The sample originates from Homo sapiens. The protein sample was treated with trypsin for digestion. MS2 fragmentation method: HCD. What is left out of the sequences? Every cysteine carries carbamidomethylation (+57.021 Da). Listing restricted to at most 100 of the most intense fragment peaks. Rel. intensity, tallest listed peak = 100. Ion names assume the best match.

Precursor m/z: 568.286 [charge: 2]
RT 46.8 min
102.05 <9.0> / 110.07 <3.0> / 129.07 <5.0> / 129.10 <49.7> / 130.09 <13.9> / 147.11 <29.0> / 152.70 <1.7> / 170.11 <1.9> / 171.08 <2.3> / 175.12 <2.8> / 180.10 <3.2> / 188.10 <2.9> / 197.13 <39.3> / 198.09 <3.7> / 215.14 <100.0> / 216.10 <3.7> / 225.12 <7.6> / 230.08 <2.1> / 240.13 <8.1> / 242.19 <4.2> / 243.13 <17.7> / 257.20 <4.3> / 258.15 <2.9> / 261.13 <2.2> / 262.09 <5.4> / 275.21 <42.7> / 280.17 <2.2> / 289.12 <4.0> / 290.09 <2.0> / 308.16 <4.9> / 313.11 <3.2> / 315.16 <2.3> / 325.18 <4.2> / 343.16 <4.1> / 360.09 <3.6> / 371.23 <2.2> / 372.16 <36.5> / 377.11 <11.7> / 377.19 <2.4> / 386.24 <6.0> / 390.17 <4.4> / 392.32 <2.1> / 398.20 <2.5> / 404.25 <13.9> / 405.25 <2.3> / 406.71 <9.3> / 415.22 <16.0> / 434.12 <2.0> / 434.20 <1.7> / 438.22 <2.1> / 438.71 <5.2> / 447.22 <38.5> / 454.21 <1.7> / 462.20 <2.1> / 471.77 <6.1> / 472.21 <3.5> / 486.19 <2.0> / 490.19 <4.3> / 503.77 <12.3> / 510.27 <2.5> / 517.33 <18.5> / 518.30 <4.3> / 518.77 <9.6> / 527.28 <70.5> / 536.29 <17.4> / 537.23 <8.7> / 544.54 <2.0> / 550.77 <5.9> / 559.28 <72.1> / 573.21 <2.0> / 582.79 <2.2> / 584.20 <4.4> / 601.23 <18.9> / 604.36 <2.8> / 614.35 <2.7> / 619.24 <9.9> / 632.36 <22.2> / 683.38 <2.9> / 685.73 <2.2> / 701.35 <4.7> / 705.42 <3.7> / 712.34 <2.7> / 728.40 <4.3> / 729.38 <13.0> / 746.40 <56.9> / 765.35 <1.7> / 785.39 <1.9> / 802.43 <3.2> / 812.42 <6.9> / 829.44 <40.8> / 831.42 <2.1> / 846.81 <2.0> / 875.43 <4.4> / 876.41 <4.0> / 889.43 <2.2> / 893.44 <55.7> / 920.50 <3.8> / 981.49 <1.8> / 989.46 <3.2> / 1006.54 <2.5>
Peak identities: 102.05 a1; 129.10 y1-H2O; 130.09 y1-NH3; 147.11 y1; 215.14 a2; 225.12 b2-H2O; 230.08 internal-ND; 240.13 internal-EK-H2O; 243.13 b2; 257.20 y2-H2O; 258.15 internal-EK; 261.13 internal-IM[Oxidation]; 262.09 internal-M[Oxidation]N; 275.21 y2; 343.16 internal-NDL; 371.23 internal-LEK; 372.16 b3-H2O; 377.11 internal-M[Oxidation]ND; 386.24 y3-H2O; 390.17 b3; 404.25 y3; 415.22 y7-CH4SO²⁺; 438.22 y7-H2O²⁺; 438.71 y7-NH3²⁺; 447.22 y7²⁺; 471.77 y8-CH4SO²⁺; 472.21 internal-NDLE; 503.77 y8²⁺; 517.33 y4; 536.29 parent-CH4SO²⁺; 559.28 parent-H2O²⁺; 601.23 b5-H2O; 614.35 y5-H2O; 619.24 b5; 632.36 y5; 728.40 y6-H2O; 729.38 y6-NH3; 746.40 y6; 829.44 y7-CH4SO; 875.43 y7-H2O; 876.41 y7-NH3; 893.44 y7; 989.46 b8
Candidate sequences:
1. EIM[Oxidation]NDLEKK: 99%
Modifications: oxidation on M3; Theoretical neutral mass: 1134.5591 Da; Neutral mass: 1134.557 Da; Order not fixed by the main ion series: none